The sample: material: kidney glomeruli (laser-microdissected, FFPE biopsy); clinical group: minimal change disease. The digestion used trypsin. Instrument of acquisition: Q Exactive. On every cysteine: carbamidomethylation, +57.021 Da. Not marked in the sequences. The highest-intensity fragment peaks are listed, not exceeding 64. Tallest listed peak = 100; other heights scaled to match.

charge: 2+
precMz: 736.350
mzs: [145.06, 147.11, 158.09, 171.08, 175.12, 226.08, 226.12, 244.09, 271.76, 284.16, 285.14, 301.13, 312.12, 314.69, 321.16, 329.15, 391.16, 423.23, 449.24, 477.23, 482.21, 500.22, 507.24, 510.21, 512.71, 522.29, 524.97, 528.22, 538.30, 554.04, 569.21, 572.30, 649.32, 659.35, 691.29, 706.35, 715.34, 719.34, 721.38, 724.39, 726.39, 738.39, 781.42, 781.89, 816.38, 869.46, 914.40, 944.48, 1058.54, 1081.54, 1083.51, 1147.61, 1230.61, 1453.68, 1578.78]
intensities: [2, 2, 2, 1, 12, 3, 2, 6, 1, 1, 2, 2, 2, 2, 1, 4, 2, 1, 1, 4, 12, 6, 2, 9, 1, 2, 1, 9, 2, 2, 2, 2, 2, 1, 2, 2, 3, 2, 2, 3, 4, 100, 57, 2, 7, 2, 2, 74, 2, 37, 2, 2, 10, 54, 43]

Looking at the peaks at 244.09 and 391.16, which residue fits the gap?
The observed gap, 147.07, agrees with the residue mass of phenylalanine (F), 147.07.

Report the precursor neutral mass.
Neutral mass = 2 × (m/z − 1.00728) = 1470.685 Da.

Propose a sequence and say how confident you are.
ENFHYGSVVTYR (confidence 0.99)

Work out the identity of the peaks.
ion	m/z
int(GS)	145.06
y1-NH3	158.09
y1	175.12
b2-H2O	226.08
b2	244.09
int(FH)	285.14
int(HY)	301.13
y2-NH3	321.16
b3	391.16
a4	500.22
b4-H2O	510.21
b4	528.22
y4	538.30
b5	691.29
y6	724.39
y7	781.42
y8	944.48
y9	1081.54

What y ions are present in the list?
y1, y4, y6, y7, y8 and y9.

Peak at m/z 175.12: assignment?
It is y1 at m/z 175.12: the last residue (R), charge 1+.

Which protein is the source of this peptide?
Complement receptor type 1 (CR1, P17927), residues 183 to 194.